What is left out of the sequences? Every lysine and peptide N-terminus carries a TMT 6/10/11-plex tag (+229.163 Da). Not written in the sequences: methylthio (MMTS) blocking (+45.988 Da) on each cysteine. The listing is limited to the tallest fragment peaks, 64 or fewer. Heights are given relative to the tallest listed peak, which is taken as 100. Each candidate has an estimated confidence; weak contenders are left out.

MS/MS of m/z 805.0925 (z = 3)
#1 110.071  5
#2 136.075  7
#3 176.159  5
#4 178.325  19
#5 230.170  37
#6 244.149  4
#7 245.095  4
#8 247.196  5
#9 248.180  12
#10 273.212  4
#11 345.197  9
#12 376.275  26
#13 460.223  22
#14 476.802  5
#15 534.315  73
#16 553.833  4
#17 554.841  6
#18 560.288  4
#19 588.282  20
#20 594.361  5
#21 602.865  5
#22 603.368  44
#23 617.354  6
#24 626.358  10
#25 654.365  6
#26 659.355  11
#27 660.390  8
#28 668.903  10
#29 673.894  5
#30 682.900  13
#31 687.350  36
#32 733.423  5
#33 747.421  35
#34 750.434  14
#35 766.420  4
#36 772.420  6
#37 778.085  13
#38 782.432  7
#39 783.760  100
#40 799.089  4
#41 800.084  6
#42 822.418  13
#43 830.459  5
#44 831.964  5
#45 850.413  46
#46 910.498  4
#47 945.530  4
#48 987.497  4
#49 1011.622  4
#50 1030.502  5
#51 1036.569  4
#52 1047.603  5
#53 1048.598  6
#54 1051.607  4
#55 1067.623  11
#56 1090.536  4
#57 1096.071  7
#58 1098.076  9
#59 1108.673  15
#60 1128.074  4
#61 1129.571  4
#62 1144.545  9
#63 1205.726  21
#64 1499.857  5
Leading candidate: DDQVYPM(+15.99)NPPKYDK - very high
Modified residues: oxidation on M7 | Precursor error: -2.0 ppm | Cleavages seen: 11 of 13 | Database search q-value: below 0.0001 | Protein match: Myosin-1 (Myh1, Q5SX40) | Protein positions: 74-87 | Taxon: Mus musculus | Order not shown by the fragments: P6-M7, Y12-D13
Peak assignments:
#1 110.071  5 <unknown>
#2 136.075  7 <Imm-Y>
#3 176.159  5 <unknown>
#4 178.325  19 <unknown>
#5 230.170  37 <intact tag>
#6 244.149  4 <unknown>
#7 245.095  4 <unknown>
#8 247.196  5 <unknown>
#9 248.180  12 <unknown>
#10 273.212  4 <unknown>
#11 345.197  9 <b1>
#12 376.275  26 <y1>
#13 460.223  22 <b2>
#14 476.802  5 <unknown>
#15 534.315  73 <unknown>
#16 553.833  4 <unknown>
#17 554.841  6 <y5^2>
#18 560.288  4 <a3>
#19 588.282  20 <b3>
#20 594.361  5 <y6-H2O^2>
#21 602.865  5 <unknown>
#22 603.368  44 <y6^2>
#23 617.354  6 <unknown>
#24 626.358  10 <unknown>
#25 654.365  6 <y3>
#26 659.355  11 <a4>
#27 660.390  8 <y7^2>
#28 668.903  10 <unknown>
#29 673.894  5 <unknown>
#30 682.900  13 <unknown>
#31 687.350  36 <b4>
#32 733.423  5 <unknown>
#33 747.421  35 <unknown>
#34 750.434  14 <y9-CH4SO^2>
#35 766.420  4 <unknown>
#36 772.420  6 <unknown>
#37 778.085  13 <unknown>
#38 782.432  7 <y9^2>
#39 783.760  100 <precursor-CH4SO^3>
#40 799.089  4 <precursor-H2O^3>
#41 800.084  6 <unknown>
#42 822.418  13 <a5>
#43 830.459  5 <internal-PPKYD>
#44 831.964  5 <unknown>
#45 850.413  46 <b5>
#46 910.498  4 <internal-PM(+15.99)NPPK>
#47 945.530  4 <unknown>
#48 987.497  4 <unknown>
#49 1011.622  4 <y4>
#50 1030.502  5 <b7-CH4SO>
#51 1036.569  4 <unknown>
#52 1047.603  5 <unknown>
#53 1048.598  6 <unknown>
#54 1051.607  4 <unknown>
#55 1067.623  11 <unknown>
#56 1090.536  4 <unknown>
#57 1096.071  7 <unknown>
#58 1098.076  9 <unknown>
#59 1108.673  15 <y5>
#60 1128.074  4 <unknown>
#61 1129.571  4 <unknown>
#62 1144.545  9 <b8-CH4SO>
#63 1205.726  21 <y6>
#64 1499.857  5 <y9-CH4SO>

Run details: The biological material was derived from Mus musculus. Sample details: strain: C57BL/6J; material: quadriceps muscle; extract: TiO2 phosphopeptide enrichment (acetyl-lysine flow-through); sex: female; mixed groups: young, aged, aged + Corylin, pooled reference. For digestion, trypsin was used. Instrument used: Orbitrap Fusion Lumos.